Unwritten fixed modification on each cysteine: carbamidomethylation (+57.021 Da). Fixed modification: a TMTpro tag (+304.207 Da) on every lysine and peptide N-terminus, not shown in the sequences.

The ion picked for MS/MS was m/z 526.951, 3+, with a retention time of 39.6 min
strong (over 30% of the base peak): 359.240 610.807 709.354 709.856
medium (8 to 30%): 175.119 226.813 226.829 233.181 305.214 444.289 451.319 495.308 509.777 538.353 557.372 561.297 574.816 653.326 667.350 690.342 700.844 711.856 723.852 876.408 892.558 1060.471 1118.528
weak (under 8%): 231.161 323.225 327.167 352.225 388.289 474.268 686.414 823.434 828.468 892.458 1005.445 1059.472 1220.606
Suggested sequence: RLEGEESDLAR
Estimated probability: 99%
Mods: only the fixed ones | Calculated monoisotopic mass: 1577.8334 Da | Cleavages seen: 9 of 10 | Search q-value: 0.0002 | Observed mass: 1577.831 Da | Order not shown by the fragments: G4-E5
Ion assignments: 175.119 (y1); 359.240 (y3); 474.268 (y4); 561.297 (y5); 690.342 (y6); 876.408 (y8); 1005.445 (y9); 1118.528 (y10); 231.161 (b1++); 352.225 (b3++); 509.777 (b6++); 1220.606 (b8); 610.807 (b8++); 667.350 (b9++); 557.372 (b2-NH3); 686.414 (b3-NH3); 305.214 (tag ion)

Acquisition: Digested with trypsin. Source instrument: Orbitrap Fusion Lumos.